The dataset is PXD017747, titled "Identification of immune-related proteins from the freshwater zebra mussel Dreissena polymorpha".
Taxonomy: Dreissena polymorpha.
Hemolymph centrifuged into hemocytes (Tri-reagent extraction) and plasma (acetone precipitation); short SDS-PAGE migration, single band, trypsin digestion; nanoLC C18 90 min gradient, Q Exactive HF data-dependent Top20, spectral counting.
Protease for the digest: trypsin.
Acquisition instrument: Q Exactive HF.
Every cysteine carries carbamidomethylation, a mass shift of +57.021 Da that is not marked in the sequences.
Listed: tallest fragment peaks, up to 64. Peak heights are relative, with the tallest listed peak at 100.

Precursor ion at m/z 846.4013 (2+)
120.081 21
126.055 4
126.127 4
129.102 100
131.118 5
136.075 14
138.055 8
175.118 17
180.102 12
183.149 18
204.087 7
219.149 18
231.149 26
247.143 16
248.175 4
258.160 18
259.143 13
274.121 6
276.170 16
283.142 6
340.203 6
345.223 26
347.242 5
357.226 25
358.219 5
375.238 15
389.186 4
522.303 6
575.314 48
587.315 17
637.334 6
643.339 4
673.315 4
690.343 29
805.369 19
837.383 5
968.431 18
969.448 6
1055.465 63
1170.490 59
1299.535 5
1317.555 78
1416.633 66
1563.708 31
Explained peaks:
ion	m/z
imm F	120.081
imm Y	136.075
y1	175.118
internal-FV-CO	219.149
internal-FV	247.143
a2	248.175
b2-H2O	258.160
b2-NH3	259.143
b2	276.170
a3	347.242
b3-H2O	357.226
b3	375.238
y5	575.314
y7	837.383
b8-H2O	968.431
y11-H2O	1299.535
y11	1317.555
y12	1416.633
y13	1563.708
First choice: KFVMGYEMMATVQ[+0.9840]R
Conf.: 65%
Other contenders: KFMVGYEMMATVQ[+0.9840]R 10%
The peaks leave doubt about the order of one residue pair.
Neutral mass: 1690.788 Da